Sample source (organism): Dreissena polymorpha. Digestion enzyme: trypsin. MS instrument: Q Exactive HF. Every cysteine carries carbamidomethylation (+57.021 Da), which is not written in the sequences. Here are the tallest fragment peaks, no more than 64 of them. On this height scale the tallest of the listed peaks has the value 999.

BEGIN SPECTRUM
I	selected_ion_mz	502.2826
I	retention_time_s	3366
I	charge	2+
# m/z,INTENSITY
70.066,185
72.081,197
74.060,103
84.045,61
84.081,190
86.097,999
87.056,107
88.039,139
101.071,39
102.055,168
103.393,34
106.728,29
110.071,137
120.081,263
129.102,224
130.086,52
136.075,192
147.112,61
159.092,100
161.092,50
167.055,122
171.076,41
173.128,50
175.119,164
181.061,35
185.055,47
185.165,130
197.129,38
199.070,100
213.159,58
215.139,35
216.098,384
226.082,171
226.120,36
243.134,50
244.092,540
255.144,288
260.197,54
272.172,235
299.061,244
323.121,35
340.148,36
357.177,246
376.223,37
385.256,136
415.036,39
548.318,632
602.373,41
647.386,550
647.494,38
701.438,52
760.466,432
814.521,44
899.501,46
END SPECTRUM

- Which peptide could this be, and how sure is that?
  NELVYIPR
Est. probability: 99%

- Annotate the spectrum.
  - imm P, 70.07
- imm V, 72.08
- imm E-H2O, 84.05
- imm L/I, 86.10
- a1, 87.06
- imm E, 102.06
- imm Y, 136.08
- y1, 175.12
- int(LV-CO), 185.17
- int(LV), 213.16
- int(EL-CO), 215.14
- a2, 216.10
- b2-H2O, 226.08
- int(EL), 243.13
- b2, 244.09
- y2-NH3, 255.14
- y2, 272.17
- b3-NH3, 340.15
- b3, 357.18
- int(LVY), 376.22
- y3, 385.26
- y4, 548.32
- y5, 647.39
- y6, 760.47

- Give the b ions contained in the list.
  b2 and b3.